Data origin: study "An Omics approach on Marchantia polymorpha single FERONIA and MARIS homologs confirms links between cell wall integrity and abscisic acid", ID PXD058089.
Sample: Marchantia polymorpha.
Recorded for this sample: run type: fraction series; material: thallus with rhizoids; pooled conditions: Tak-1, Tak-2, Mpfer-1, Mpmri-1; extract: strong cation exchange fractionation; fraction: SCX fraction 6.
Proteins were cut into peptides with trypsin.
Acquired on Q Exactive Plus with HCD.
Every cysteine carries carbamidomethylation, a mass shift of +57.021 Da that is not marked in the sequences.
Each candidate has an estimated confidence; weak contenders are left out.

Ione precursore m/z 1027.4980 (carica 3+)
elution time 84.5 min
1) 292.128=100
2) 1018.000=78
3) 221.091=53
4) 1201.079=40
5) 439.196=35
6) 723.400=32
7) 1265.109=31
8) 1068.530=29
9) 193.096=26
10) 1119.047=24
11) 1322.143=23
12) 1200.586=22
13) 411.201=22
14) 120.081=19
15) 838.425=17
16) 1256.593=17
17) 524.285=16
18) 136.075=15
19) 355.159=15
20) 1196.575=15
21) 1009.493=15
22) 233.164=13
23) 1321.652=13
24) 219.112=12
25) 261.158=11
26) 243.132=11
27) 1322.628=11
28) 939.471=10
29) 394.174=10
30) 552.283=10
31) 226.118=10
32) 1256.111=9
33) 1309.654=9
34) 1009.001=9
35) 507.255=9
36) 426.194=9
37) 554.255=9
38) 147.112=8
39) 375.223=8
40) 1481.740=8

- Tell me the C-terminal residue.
  Lysine, symbol K.

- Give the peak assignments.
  {"y1": 147.112, "y3": 375.223, "y6": 723.400, "y7": 838.425, "y8": 939.471, "y10": 1196.575, "y11": 1309.654, "y13": 1481.740, "y18^2+": 1018.000, "y19^2+": 1068.530, "y20^2+": 1119.047, "y21^2+": 1200.586, "y22^2+": 1265.109, "y23^2+": 1321.652, "b2": 221.091, "b3": 292.128, "b4": 439.196, "b5": 552.283, "y7-NH3^2+": 411.201, "y18-H2O^2+": 1009.001, "y18-NH3^2+": 1009.493, "y22-NH3^2+": 1256.593, "a2": 193.096, "a5": 524.285, "int AF": 219.112, "int PQ": 226.118, "int FI-CO": 233.164, "int IE": 243.132, "int FI": 261.158, "int PQE": 355.159, "int PQEA": 426.194, "int PQEAQ": 554.255, "imm(F)": 120.081, "imm(Y)": 136.075, "y21^2+ M+1": 1201.079, "y23^2+ M+1": 1322.143}

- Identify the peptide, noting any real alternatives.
  GYAFIEYTTPQEAQTAIEQTN[Deamidated]GYKLDK (99%)

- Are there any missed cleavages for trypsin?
  Number missed: 1, directly after K24.